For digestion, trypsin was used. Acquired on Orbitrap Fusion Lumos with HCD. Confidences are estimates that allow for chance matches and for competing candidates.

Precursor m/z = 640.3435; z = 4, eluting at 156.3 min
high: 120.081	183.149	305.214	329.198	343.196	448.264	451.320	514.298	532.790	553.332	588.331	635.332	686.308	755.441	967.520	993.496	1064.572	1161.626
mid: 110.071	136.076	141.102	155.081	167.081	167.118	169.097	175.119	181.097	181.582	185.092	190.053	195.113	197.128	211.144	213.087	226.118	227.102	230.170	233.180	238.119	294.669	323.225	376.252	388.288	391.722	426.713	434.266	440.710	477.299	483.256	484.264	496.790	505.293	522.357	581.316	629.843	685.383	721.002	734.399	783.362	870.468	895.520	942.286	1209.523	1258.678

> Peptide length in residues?
Residue count: 20.

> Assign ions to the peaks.
588.331 is b3-H3PO4 | 1064.572 is y9 | 967.520 is y8 | 532.790 is y9++ | 183.149 is int. PL-CO | 755.441 is y6 | 514.298 is y4 | 993.496 is b6 | 1161.626 is y10 | 305.214 is cleaved tag | 686.308 is b3 | 581.316 is y10++ | 870.468 is y7 | 211.144 is int. PL | 685.383 is b4-H3PO4 | 195.113 is int. PP | 895.520 is b6-H3PO4 | 175.119 is y1 | 167.118 is int. PP-CO | 213.087 is int. PD | 629.843 is y11++ | 376.252 is b1 | 484.264 is y8++ | 505.293 is b2 | 1258.678 is y11 | 185.092 is int. PD-CO | 226.118 is int. QP | 783.362 is b4 | 477.299 is a2

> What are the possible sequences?
(+304.21)-AET(+79.97)PPLPIPPPPPDIQPLER
Conf.: 99%

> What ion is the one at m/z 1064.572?
The peak at m/z 1064.572 is assigned to y9, which represents the last 9 residues (PPDIQPLER), charge 1+.

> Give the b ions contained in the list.
b1, b2, b3, b4 and b6.

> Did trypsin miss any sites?
Missed cleavages: none.